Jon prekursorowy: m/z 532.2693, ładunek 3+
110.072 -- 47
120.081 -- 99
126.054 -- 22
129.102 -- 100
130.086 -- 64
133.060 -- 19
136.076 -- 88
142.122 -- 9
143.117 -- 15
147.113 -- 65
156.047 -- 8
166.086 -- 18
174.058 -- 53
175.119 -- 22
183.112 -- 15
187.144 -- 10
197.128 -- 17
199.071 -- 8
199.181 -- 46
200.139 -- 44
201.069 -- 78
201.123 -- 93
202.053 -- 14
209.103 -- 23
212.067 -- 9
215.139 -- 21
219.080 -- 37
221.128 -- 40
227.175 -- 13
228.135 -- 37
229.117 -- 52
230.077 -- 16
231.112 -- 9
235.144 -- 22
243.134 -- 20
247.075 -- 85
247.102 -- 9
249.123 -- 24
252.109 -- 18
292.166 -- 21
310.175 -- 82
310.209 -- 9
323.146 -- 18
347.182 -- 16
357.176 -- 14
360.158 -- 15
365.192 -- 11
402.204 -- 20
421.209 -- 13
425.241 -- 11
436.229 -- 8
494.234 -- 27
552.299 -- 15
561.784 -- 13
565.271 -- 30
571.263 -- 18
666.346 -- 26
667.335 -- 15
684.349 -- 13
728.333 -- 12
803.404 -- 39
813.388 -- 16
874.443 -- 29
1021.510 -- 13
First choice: MDLLTFAHNIEYK
P(correct): 99%
Molecular formula: C73H111N17O21S
Calculated mass: 1593.7861 Da
Precursor mass error: -0.0 ppm
Bond coverage: 10 of 12
Protein match: DUF1934 domain-containing protein (BG04_2184, A0A0B6AQ54)
Organism: Priestia megaterium
Order taken from the database: M1-D2, I10-E11
Fragment annotation: [(129.102, "y1-H2O"), (120.081, "F immonium"), (136.076, "Y immonium"), (247.075, "b2"), (310.175, "y2"), (147.113, "y1"), (130.086, "y1-NH3"), (110.072, "H immonium"), (803.404, "y6"), (219.080, "a2"), (874.443, "y7"), (494.234, "int HNIE"), (666.346, "y5"), (292.166, "y2-H2O"), (402.204, "y6++"), (323.146, "int AHN"), (360.158, "b3"), (552.299, "y4"), (357.176, "int NIE"), (561.784, "y9++"), (1021.510, "y8"), (421.209, "y3-H2O"), (365.192, "int HNI"), (436.229, "int AHNI")]

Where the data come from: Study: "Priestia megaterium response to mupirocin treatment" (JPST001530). Material from Priestia megaterium NBRC 15308 = ATCC 14581 was analysed. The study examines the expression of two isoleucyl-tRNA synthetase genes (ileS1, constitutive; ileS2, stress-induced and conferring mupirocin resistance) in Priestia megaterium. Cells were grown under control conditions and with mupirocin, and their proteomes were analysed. The sample: strain: NBRC 15308 (ATCC 14581). Protease for the digest: trypsin. The experiment used Q Exactive as its mass spectrometer.